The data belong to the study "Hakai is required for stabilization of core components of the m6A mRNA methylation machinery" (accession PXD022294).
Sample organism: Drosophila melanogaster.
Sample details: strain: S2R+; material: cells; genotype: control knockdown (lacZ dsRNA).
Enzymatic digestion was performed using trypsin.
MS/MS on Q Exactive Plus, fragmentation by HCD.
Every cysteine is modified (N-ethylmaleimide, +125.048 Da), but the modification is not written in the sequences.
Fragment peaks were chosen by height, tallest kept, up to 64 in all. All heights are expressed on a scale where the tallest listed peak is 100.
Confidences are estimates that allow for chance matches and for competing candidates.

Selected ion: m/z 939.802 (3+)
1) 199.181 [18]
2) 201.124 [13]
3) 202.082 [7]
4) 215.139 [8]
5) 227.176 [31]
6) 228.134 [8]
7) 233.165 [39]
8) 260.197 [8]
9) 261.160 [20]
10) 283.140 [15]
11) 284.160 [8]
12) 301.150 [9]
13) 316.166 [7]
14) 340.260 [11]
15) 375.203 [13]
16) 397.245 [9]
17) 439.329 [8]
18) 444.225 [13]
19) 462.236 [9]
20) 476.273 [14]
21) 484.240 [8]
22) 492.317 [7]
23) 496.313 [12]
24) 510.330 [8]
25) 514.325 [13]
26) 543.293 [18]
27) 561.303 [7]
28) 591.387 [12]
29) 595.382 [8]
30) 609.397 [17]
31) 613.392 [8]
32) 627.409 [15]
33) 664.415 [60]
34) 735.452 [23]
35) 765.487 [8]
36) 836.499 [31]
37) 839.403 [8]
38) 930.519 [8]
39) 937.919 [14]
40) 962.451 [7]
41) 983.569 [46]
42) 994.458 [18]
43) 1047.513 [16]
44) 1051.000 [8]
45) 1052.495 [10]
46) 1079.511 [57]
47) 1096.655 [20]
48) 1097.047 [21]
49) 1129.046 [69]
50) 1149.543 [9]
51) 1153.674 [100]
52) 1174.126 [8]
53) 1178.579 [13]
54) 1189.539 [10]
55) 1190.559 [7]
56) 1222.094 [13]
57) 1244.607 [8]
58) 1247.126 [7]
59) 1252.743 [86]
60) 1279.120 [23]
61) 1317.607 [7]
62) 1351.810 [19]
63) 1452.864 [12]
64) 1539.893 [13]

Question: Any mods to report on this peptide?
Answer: Yes. Modification list: oxidation on M16.

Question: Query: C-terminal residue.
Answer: Lysine, written K.

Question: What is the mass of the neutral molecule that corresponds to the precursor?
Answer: In daltons, 2816.384, from (m/z − 1.00728) × 3.

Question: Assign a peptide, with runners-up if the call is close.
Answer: FLNSVVGIICSELQHM(ox)ENSVSLEK [firm]

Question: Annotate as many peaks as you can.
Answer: 233.165 = a2; 261.160 = b2; 283.140 = int NSV-18; 301.150 = int NSV; 375.203 = b3; 444.225 = b4-18; 462.236 = b4; 476.273 = y4; 543.293 = b5-18; 561.303 = b5; 937.919 = y15^2+; 994.458 = y16^2+; 1047.513 = y18-64^2+; 1051.000 = y17^2+; 1052.495 = y9; 1079.511 = y18^2+; 1097.047 = y19-64^2+; 1129.046 = y19^2+; 1178.579 = y20^2+; 1222.094 = y21^2+; 1247.126 = y22-64^2+; 1279.120 = y22^2+; 1317.607 = y11